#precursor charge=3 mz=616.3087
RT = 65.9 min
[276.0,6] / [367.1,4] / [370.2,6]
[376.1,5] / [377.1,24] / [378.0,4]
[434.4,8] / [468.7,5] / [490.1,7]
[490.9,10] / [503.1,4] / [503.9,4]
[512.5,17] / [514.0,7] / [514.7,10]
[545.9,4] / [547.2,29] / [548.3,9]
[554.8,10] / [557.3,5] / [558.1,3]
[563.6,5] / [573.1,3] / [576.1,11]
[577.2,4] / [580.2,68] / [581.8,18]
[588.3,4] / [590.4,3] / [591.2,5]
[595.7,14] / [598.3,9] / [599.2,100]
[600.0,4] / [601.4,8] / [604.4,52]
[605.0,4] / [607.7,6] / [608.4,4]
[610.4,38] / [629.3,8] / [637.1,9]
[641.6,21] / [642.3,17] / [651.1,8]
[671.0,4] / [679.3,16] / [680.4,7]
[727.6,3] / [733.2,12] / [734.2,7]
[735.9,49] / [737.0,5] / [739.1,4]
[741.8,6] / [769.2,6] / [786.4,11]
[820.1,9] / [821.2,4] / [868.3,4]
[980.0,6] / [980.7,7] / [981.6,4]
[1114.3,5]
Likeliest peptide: (+229.16)-QFAYQC(+57.02)SWGLTTR (prob. 0.99)
Monoisotopic mass: 1845.9035 Da
Matched intensity: 38%
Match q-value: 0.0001
Labelled peaks:
y2: 276.0
y3: 377.1
y4: 490.1
y5: 547.2
y6: 733.2
y6^2: 367.1
y7: 820.1
y8^2: 490.9
y9^2: 554.8
b3: 576.1
b6^2: 514.7
b7: 1114.3
b8^2: 651.1
b9^2: 679.3
b10^2: 735.9
b11^2: 786.4
b8-H2O^2: 641.6
prec-H2O^3: 610.4
y3 13C: 378.0
b3 13C: 577.2
y6 13C: 734.2
y7 13C: 821.2

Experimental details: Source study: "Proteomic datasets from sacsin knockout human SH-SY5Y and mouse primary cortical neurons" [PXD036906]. The sample was taken from Mus musculus. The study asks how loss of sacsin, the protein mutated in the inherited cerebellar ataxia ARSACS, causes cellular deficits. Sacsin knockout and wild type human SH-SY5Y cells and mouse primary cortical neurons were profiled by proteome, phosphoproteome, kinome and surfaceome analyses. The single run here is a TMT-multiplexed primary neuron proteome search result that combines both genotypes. Protease: trypsin. Fragment ions were generated by CID. Expect fragment mass errors of up to 0.5 m/z.